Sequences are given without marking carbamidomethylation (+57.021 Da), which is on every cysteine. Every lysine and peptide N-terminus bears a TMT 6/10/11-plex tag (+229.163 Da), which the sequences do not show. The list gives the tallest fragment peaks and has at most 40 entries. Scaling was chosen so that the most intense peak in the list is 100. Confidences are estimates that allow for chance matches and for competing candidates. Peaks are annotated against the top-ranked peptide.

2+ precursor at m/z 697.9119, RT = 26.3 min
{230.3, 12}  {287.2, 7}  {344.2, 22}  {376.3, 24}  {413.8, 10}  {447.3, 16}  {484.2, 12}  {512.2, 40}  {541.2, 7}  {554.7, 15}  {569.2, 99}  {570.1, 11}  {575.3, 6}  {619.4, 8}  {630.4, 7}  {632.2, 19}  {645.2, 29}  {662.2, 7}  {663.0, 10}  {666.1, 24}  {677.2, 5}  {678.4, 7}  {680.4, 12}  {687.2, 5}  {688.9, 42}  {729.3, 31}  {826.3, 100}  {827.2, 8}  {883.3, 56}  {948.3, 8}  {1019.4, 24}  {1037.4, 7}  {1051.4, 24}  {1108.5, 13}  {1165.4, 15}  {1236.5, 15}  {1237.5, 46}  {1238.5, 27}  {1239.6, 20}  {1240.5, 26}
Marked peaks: 376.3 -> y1, 447.3 -> y2, 575.3 -> y4, 632.2 -> y5, 729.3 -> y6, 826.3 -> y7, 413.8 -> y7++, 883.3 -> y8, 1051.4 -> y10, 1108.5 -> y11, 554.7 -> y11++, 287.2 -> b1, 344.2 -> b2, 512.2 -> b4, 569.2 -> b5, 666.1 -> b6, 948.3 -> b10, 1019.4 -> b11, 484.2 -> a4, 541.2 -> a5, 688.9 -> parent-H2O++, 570.1 -> b5 isotope, 827.2 -> y7 isotope
Top hit: GGPAGPPGGAAK
ID confidence: almost certain
Alternative assignments: none found
Mods: only the fixed ones
Chemical formula: C56[13C]8H105N15[15N]2O17
Precursor error: +0.6 ppm
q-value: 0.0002
Organism: Mus musculus
Precursor neutral mass: 1393.809 Da
Residues whose order the peaks leave open: P3-A4, G9-A10

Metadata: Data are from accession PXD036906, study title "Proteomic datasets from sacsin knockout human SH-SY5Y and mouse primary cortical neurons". In terms of species, the sample is from Mus musculus. Peptides were produced with trypsin as the protease. Spectra were acquired by CID fragmentation. Expect fragment mass errors of up to 0.5 m/z.